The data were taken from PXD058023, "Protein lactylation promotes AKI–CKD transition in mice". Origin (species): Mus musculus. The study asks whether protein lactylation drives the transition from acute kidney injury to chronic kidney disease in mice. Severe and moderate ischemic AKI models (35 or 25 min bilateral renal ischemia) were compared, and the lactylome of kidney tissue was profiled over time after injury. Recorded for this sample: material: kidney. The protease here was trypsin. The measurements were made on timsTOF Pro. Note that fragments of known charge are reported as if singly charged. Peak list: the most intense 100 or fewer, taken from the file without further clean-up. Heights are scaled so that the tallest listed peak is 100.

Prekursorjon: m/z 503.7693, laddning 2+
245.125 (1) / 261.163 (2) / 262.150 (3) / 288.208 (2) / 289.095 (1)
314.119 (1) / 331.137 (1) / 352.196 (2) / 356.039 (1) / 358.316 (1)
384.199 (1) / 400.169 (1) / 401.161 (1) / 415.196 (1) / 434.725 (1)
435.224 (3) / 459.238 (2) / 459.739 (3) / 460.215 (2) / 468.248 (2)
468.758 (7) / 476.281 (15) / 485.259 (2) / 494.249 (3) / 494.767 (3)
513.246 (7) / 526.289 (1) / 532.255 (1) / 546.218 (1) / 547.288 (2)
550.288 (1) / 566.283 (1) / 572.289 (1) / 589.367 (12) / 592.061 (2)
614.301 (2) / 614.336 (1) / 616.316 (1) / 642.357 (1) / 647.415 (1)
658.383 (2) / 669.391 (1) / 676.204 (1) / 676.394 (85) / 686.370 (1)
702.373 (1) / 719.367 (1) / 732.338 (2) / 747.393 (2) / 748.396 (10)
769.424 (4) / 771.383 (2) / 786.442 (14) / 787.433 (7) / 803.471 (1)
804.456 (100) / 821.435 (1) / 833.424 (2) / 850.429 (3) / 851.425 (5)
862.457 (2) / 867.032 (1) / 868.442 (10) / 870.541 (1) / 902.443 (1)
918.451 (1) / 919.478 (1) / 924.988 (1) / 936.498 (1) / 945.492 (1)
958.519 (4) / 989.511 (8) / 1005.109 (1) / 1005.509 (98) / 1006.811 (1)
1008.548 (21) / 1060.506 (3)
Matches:
1) AMQSLK(+86.04)SR	0.90
Modifications: hydroxyisobutyrylation on K6; Monoisotopic mass: 1005.5277 Da; Bonds covered: 6 of 7; Measured neutral mass: 1005.524 Da; Stretches of unproven order: S7-R8
Labelled peaks: 262.150 is y2; 476.281 is y3; 589.367 is y4; 676.394 is y5; 804.456 is y6; 468.248 is y7++; 331.137 is b3; 245.125 is y2-NH3; 658.383 is y5-H2O; 786.442 is y6-H2O; 787.433 is y6-NH3; 918.451 is y7-NH3; 459.238 is y7-H2O++; 459.739 is y7-NH3++; 314.119 is b3-NH3; 400.169 is b4-H2O; 513.246 is b5-H2O; 494.767 is p-H2O++